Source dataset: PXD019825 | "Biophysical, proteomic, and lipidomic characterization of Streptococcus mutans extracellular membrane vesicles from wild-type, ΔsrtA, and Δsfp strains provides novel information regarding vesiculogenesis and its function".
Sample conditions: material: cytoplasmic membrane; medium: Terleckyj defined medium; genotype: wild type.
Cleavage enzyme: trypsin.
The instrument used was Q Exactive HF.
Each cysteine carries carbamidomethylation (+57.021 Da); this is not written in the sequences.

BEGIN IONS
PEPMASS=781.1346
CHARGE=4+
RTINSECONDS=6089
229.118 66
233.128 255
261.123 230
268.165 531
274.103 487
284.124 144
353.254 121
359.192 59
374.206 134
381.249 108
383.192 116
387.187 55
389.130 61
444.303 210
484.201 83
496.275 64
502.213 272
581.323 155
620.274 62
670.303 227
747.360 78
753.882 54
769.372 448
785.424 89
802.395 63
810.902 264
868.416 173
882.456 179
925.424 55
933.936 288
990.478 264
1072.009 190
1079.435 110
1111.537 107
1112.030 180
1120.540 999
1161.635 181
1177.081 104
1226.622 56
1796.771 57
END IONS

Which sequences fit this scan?
TGDLDPAVIPYLMDNTEDFKTPEDIRR
Certainty: very high

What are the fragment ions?
229.118 (int. DL), 233.128 (int. PY-28), 261.123 (int. PY), 268.165 (int. PAV), 274.103 (b3), 284.124 (int. DPA), 359.192 (a4), 374.206 (int. IPY), 381.249 (int. PAVI), 383.192 (int. DPAV), 387.187 (b4), 444.303 (y3), 484.201 (b5-18), 502.213 (b5), 581.323 (y9^2), 620.274 (int. PYLMD), 670.303 (b7), 747.360 (y18^3), 753.882 (y12^2), 769.372 (b8), 785.424 (y6), 802.395 (y13-17^2), 810.902 (y13^2), 868.416 (y14^2), 882.456 (b9), 925.424 (y15-17^2), 933.936 (y15^2), 990.478 (y16^2), 1072.009 (y17^2), 1111.537 (y18-18^2), 1112.030 (y18-17^2), 1120.540 (y18^2), 1161.635 (y9), 1177.081 (y19^2), 1226.622 (y20^2)

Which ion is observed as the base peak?
m/z 1120.540 is labelled y18^2, which refers to the last 18 residues (PYLMDNTEDFKTPEDIRR), charge 2+.